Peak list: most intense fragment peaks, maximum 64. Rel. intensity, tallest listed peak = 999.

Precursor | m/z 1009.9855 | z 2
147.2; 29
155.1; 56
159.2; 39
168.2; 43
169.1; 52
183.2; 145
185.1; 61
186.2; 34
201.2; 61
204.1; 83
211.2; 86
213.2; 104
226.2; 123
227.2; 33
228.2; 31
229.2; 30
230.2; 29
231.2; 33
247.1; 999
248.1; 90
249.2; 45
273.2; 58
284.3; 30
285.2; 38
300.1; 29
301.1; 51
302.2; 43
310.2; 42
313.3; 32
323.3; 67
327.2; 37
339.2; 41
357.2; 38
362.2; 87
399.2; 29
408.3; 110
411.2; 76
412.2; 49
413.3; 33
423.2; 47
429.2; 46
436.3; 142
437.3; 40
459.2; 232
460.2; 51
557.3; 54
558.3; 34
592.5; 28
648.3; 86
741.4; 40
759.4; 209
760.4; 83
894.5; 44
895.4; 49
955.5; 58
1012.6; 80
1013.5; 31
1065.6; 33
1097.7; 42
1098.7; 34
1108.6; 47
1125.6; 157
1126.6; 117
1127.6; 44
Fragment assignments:
247.1: y2
362.2: y3
459.2: y4
894.5: y9
301.1: b2
429.2: b3
557.3: b4
759.4: b6
955.5: b8
1012.6: b9
1125.6: b10
411.2: b3-H2O
741.4: b6-H2O
1108.6: b10-NH3
273.2: a2
460.2: y4+i
760.4: b6+i
1013.5: b9+i
1126.6: b10+i
Assignment: HYQQSDPVGLPGAPIPDPM (99%)
PTMs: none | Monoisotopic mass: 2017.9568 Da | Matched intensity: 51% | Bonds covered: 10 of 18 | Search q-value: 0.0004 | From protein: Uncharacterized protein LOC412196 (LOC412196, A0A7M7R7X5) | Precursor neutral mass: 2017.956 Da | Specificity: one end was not made by the enzyme

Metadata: Sample organism: Apis mellifera. The study maps the cell surface proteome (surfaceome) of honey bee hemocytes to catalogue proteins that mediate immune cell interactions. Hemocytes were shaved with trypsin to release surface peptides, which were analysed by shotgun proteomics alongside transcriptomics. Sample details: material: hemocytes; extract: cell-surface tryptic shaving peptides. Proteolysis was carried out with trypsin. The mass spectrometer used was Orbitrap Exploris 240, with HCD as the fragmentation method. Expect fragment mass errors of up to 0.5 m/z.